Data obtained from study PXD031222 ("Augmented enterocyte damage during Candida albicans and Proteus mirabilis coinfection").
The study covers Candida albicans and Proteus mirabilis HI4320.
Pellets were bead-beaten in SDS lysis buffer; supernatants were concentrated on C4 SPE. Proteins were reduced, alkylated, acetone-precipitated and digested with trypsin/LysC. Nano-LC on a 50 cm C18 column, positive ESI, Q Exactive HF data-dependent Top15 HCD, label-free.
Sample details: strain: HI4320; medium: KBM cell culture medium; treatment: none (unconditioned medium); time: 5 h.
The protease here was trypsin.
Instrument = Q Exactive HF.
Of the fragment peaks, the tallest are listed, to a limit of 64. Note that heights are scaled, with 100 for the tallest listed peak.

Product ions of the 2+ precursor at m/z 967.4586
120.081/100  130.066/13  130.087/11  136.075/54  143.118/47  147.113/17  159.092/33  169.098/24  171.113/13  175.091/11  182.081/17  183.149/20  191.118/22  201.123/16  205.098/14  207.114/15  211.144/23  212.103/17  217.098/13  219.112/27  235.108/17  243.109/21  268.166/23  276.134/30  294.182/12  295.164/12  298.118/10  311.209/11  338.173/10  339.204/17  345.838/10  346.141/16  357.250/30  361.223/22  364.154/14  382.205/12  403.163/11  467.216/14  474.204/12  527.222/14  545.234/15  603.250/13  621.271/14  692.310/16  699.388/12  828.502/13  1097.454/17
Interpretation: FSEWAAYQNPAVAFGIY, 0.85
Theoretical neutral mass: 1932.9046 Da
Mass error: -1.0 ppm
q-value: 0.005
Species: Proteus mirabilis
Peptide ends: one end was not made by the enzyme
Residues the ladder does not order: F1-S2, W4-A5, Y7-N9, P10-G15
What each peak is: immonium F 120.081 | immonium Y 136.075 | immonium W 159.092 | y1 182.081 | a2 207.114 | b2-H2O 217.098 | b2 235.108 | PAV internal 268.166 | AFG internal 276.134 | y2 295.164 | PAVA internal 339.204 | b3-H2O 346.141 | b3 364.154 | SEW internal 403.163 | b5-H2O 603.250 | b5 621.271 | b6 692.310 | b9 1097.454